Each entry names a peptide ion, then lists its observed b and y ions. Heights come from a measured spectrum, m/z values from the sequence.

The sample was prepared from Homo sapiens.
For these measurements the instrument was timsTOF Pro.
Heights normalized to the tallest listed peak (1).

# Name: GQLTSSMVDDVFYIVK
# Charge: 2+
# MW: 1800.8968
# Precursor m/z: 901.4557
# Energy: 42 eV
246.1812, 0.63 = y2; 299.1714, 0.73 = b3; 359.2653, 0.69 = y3
400.2191, 0.79 = b4; 522.3286, 0.28 = y4; 574.2831, 0.13 = b6
669.3970, 1.00 = y5; 705.3236, 0.16 = b7; 768.4655, 0.32 = y6
804.3920, 0.52 = b8; 883.4924, 0.53 = y7; 998.5193, 0.88 = y8
1034.4459, 0.15 = b10; 1097.5878, 0.55 = y9; 1228.6282, 0.59 = y10
1315.6603, 0.43 = y11; 1402.6923, 0.39 = y12; 1503.7400, 0.27 = y13
1556.7301, 0.48 = b14

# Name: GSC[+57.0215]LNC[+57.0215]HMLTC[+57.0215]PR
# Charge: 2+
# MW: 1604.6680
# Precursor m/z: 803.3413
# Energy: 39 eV
432.2024, 0.27 = y3; 532.2184, 0.66 = b5; 533.2501, 0.90 = y4
646.3341, 0.61 = y5; 777.3746, 1.00 = y6; 914.4335, 0.71 = y7
960.3484, 0.63 = b8; 1073.4325, 0.93 = b9

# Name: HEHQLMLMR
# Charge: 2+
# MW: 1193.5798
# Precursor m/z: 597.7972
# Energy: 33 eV
267.1088, 1.00 = b2; 404.1677, 0.16 = b3; 419.2435, 0.39 = y3
532.2263, 0.29 = b4; 550.2840, 0.30 = y4; 645.3104, 0.08 = b5
663.3680, 0.23 = y5; 776.3508, 0.08 = b6; 791.4266, 0.28 = y6
889.4349, 0.44 = b7; 928.4855, 0.40 = y7; 1057.5281, 0.30 = y8

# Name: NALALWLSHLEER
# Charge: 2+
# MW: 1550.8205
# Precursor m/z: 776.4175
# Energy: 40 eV
299.1714, 0.52 = b3; 304.1616, 0.20 = y2; 370.2085, 1.00 = b4
433.2041, 0.15 = y3; 483.2926, 0.33 = b5; 546.2882, 0.31 = y4
669.3719, 0.26 = b6; 683.3471, 0.19 = y5; 770.3792, 0.36 = y6
782.4559, 0.10 = b7; 869.4880, 0.22 = b8; 883.4632, 0.37 = y7
1006.5469, 0.11 = b9; 1069.5425, 0.18 = y8; 1182.6266, 0.12 = y9
1248.6736, 0.10 = b11; 1253.6637, 0.16 = y10; 1366.7478, 0.16 = y11

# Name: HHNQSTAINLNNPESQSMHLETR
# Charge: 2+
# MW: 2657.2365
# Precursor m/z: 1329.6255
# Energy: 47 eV
276.1666, 0.83 = y2; 655.3522, 0.50 = y5; 889.4275, 1.00 = b8
1003.4704, 0.48 = b9; 1314.6107, 0.69 = y11

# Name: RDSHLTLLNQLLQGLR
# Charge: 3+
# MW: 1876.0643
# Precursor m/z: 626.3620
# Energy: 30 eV
248.6168, 0.42 = b4 2+; 272.1353, 0.34 = b2; 288.2030, 0.39 = y2
293.6872, 0.43 = y5 2+; 305.1588, 0.52 = b5 2+; 345.2245, 0.28 = y3
355.6826, 0.74 = b6 2+; 359.1674, 0.33 = b3; 412.2247, 0.88 = b7 2+
468.7667, 0.59 = b8 2+; 471.2800, 0.49 = y8 2+; 473.2831, 0.83 = y4
496.2263, 0.37 = b4; 525.7881, 1.00 = b9 2+; 586.3671, 0.68 = y5
589.8174, 0.85 = b10 2+; 609.3104, 0.40 = b5; 646.3595, 0.60 = b11 2+
699.4512, 0.32 = y6; 702.9016, 0.61 = b12 2+; 710.3580, 0.30 = b6
795.4415, 0.41 = b14 2+; 823.4421, 0.15 = b7; 827.5098, 0.30 = y7
936.5261, 0.21 = b8; 941.5527, 0.56 = y8; 1050.5691, 0.14 = b9
1054.6367, 0.15 = y9; 1291.7117, 0.08 = b11

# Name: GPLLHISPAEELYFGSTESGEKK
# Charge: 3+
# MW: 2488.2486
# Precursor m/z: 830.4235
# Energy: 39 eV
268.1656, 0.35 = b3; 275.2078, 0.18 = y2; 381.2496, 0.45 = b4
389.7007, 0.64 = y7 2+; 404.2504, 0.37 = y3; 408.2423, 0.33 = b8 2+
443.7609, 0.67 = b9 2+; 461.2718, 0.32 = y4; 461.7274, 0.38 = y9 2+
508.2822, 0.23 = b10 2+; 518.3085, 0.16 = b5; 535.2617, 0.42 = y10 2+
548.3038, 0.55 = y5; 572.8035, 0.84 = b11 2+; 616.7933, 0.33 = y11 2+
629.3455, 0.41 = b12 2+; 631.3926, 0.52 = b6; 673.3353, 0.55 = y12 2+
677.3464, 0.20 = y6; 710.8772, 0.44 = b13 2+; 718.4246, 0.35 = b7
737.8566, 0.50 = y13 2+; 778.3941, 0.36 = y7; 784.4114, 0.28 = b14 2+
802.3779, 0.09 = y14 2+; 865.4261, 0.35 = y8; 886.4229, 0.35 = y16 2+
886.5145, 0.38 = b9; 922.4476, 0.64 = y9; 929.9389, 0.18 = y17 2+
986.4810, 0.20 = y18 2+; 1015.5571, 0.28 = b10; 1055.0104, 1.00 = y19 2+
1069.5160, 0.33 = y10; 1144.5997, 0.15 = b11; 1216.6208, 0.34 = y22 2+
1232.5793, 0.33 = y11; 1257.6837, 0.34 = b12